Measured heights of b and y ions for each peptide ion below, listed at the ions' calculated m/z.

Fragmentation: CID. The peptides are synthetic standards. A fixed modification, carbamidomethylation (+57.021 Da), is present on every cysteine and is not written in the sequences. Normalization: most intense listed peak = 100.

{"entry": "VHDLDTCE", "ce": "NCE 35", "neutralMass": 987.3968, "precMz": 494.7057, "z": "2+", "mzs": [841.351, 752.277, 681.320, 637.250, 580.273, 524.166, 465.246, 445.171, 421.179, 409.139, 352.162, 341.164, 308.091, 290.640, 237.135, 148.060], "intensities": [100, 4, 38, 2, 26, 8, 13, 6, 34, 22, 2, 14, 27, 4, 4, 14], "ion": ["b7", "y6", "b6", "y5", "b5", "y4", "b4", "y7 2+", "b7 2+", "y3", "b3", "b6 2+", "y2", "b5 2+", "b2", "y1"]}

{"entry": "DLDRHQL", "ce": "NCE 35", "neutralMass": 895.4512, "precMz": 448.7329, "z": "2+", "mzs": [765.364, 668.347, 637.305, 553.320, 500.246, 397.219, 391.219, 383.186, 344.145, 334.677, 319.156, 277.164, 260.160, 229.118], "intensities": [4, 20, 54, 12, 5, 8, 69, 100, 7, 14, 5, 8, 9, 8], "ion": ["b6", "y5", "b5", "y4", "b4", "y3", "y6 2+", "b6 2+", "b3", "y5 2+", "b5 2+", "y4 2+", "y2", "b2"]}

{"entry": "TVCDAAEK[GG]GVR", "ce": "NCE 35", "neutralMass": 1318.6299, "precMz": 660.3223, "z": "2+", "mzs": [1145.526, 1119.521, 1046.457, 989.436, 959.490, 844.464, 773.426, 747.298, 702.389, 618.255, 609.798, 573.347, 560.264, 547.218, 476.181, 422.735, 387.217, 361.154, 331.209, 274.187, 201.123], "intensities": [10, 25, 2, 12, 21, 17, 25, 5, 21, 5, 5, 21, 100, 5, 4, 1, 1, 4, 18, 4, 1], "ion": ["b10", "y9", "b9", "b8", "y8", "y7", "y6", "b7", "y5", "b6", "y10 2+", "y4", "y9 2+", "b5", "b4", "y7 2+", "y6 2+", "b3", "y3", "y2", "b2"]}

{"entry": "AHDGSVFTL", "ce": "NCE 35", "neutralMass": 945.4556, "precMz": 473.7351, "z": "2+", "mzs": [815.368, 714.321, 567.252, 408.188, 381.152, 380.218, 234.596, 233.150], "intensities": [86, 100, 32, 100, 4, 25, 4, 64], "ion": ["b8", "b7", "b6", "b8 2+", "b4", "y3", "b5 2+", "y2"]}

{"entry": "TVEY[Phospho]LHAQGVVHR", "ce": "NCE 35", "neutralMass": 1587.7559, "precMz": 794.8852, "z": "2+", "mzs": [1414.651, 1388.647, 1277.593, 1259.604, 1178.524, 1079.456, 1022.434, 1016.575, 903.491, 894.376, 823.339, 766.432, 744.361, 707.829, 695.395, 686.280, 630.306, 573.196, 567.336, 511.721, 510.315, 508.791, 452.249, 412.173, 411.246, 330.166, 312.178], "intensities": [17, 5, 19, 7, 23, 6, 29, 32, 99, 36, 40, 98, 6, 2, 100, 55, 35, 29, 57, 1, 9, 4, 8, 4, 28, 3, 15], "ion": ["b12", "y11", "b11", "y10", "b10", "b9", "b8", "y9", "y8", "b7", "b6", "y7", "y12 2+", "b12 2+", "y6", "b5", "y10 2+", "b4", "y5", "b8 2+", "y4", "y9 2+", "y8 2+", "b6 2+", "y3", "b3", "y2"]}

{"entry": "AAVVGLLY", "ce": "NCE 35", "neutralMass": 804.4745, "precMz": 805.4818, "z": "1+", "mzs": [663.408, 624.408, 564.339, 511.324, 465.271, 398.240, 341.218, 295.165], "intensities": [3, 100, 10, 37, 2, 4, 2, 2], "ion": ["y6", "b7", "y5", "b6", "y4", "b5", "b4", "y2"]}

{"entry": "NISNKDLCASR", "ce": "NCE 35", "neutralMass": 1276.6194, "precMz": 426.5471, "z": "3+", "mzs": [582.296, 525.753, 493.219, 482.237, 333.188, 228.134], "intensities": [1, 100, 1, 2, 2, 9], "ion": ["y10 2+", "y9 2+", "y4", "y8 2+", "y3", "b2"]}

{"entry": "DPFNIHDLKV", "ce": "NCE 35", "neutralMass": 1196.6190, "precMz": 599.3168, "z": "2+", "mzs": [985.547, 952.452, 839.368, 838.478, 724.341, 611.351, 587.282, 541.803, 540.777, 493.277, 474.198, 360.155, 359.265, 246.181, 213.087], "intensities": [2, 11, 12, 6, 9, 5, 4, 100, 17, 8, 6, 3, 10, 3, 2], "ion": ["y8", "b8", "b7", "y7", "b6", "y5", "b5", "y9 2+", "b9 2+", "y8 2+", "b4", "b3", "y3", "y2", "b2"]}

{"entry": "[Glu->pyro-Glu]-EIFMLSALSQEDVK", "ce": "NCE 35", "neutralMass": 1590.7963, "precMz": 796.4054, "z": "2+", "mzs": [1445.698, 1346.630, 1231.603, 1220.619, 1102.560, 1089.579, 976.495, 974.502, 889.463, 887.470, 818.425, 774.385, 740.889, 705.341, 703.348, 684.347, 618.309, 616.316, 610.813, 503.232, 490.251, 488.751, 409.716, 372.192, 361.208, 246.181], "intensities": [30, 7, 13, 1, 4, 18, 64, 21, 31, 59, 38, 58, 3, 100, 14, 15, 27, 39, 10, 34, 17, 1, 1, 13, 7, 3], "ion": ["b13", "b12", "b11", "y11", "b10", "y10", "y9", "b9", "y8", "b8", "y7", "b7", "y13 2+", "y6", "b6", "y12 2+", "y5", "b5", "y11 2+", "b4", "y4", "y9 2+", "y7 2+", "b3", "y3", "y2"]}

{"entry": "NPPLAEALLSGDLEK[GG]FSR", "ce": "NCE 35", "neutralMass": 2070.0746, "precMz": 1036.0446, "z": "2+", "mzs": [1896.970, 1859.986, 1809.938, 1762.933, 1662.870, 1649.849, 1578.812, 1449.770, 1420.732, 1378.733, 1291.689, 1265.648, 1178.605, 1152.564, 1065.532, 1063.578, 1008.511, 1006.557, 979.023, 948.989, 930.497, 919.525, 893.484, 881.970, 825.428, 806.441, 789.910, 780.400, 693.357, 689.870, 651.357, 633.328, 622.320, 576.786, 493.277, 422.240, 409.219], "intensities": [2, 8, 4, 3, 7, 6, 10, 17, 7, 19, 5, 42, 6, 76, 55, 2, 16, 17, 100, 2, 31, 26, 19, 3, 2, 22, 14, 10, 6, 2, 18, 1, 4, 2, 3, 3, 7], "ion": ["b17", "y16", "b16", "y15", "b15", "y14", "y13", "y12", "b14", "y11", "b13", "y10", "b12", "y9", "y8", "b11", "y7", "b10", "y17 2+", "b17 2+", "y16 2+", "b9", "y6", "y15 2+", "y14 2+", "b8", "y13 2+", "y5", "b7", "y11 2+", "y4", "y10 2+", "b6", "y9 2+", "b5", "b4", "y3"]}

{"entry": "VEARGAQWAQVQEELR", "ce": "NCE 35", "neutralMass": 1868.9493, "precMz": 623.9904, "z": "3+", "mzs": [1196.617, 1158.590, 1097.549, 972.511, 969.490, 901.474, 898.453, 848.426, 821.426, 791.884, 785.908, 773.415, 727.363, 712.374, 707.857, 679.347, 674.347, 662.841, 643.828, 598.812, 584.315, 579.799, 549.278, 546.288, 513.278, 486.759, 485.249, 456.257, 451.241, 449.730, 417.246, 387.211, 356.690, 337.677, 300.155, 288.203, 257.143, 229.118, 228.632, 209.126], "intensities": [4, 1, 9, 11, 18, 51, 10, 30, 22, 15, 9, 54, 39, 19, 8, 4, 76, 20, 4, 100, 19, 30, 92, 34, 9, 15, 65, 9, 11, 25, 11, 10, 4, 5, 2, 12, 4, 4, 5, 1], "ion": ["b11", "y9", "b10", "y8", "b9", "y7", "b8", "b15 2+", "y14 2+", "b14 2+", "y13 2+", "y6", "b13 2+", "b7", "y12 2+", "y11 2+", "y5", "b12 2+", "y10 2+", "b11 2+", "b6", "y9 2+", "b10 2+", "y4", "b5", "y8 2+", "b9 2+", "b4", "y7 2+", "b8 2+", "y3", "y6 2+", "b7 2+", "y5 2+", "b3", "y2", "b5 2+", "b2", "b4 2+", "y3 2+"]}

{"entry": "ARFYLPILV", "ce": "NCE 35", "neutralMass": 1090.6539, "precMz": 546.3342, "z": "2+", "mzs": [974.582, 861.498, 651.361, 554.391, 538.277, 487.795, 441.307, 431.253, 375.214, 231.170], "intensities": [6, 31, 21, 1, 11, 100, 20, 8, 2, 12], "ion": ["b8", "b7", "b5", "y5", "b4", "b8 2+", "y4", "b7 2+", "b3", "y2"]}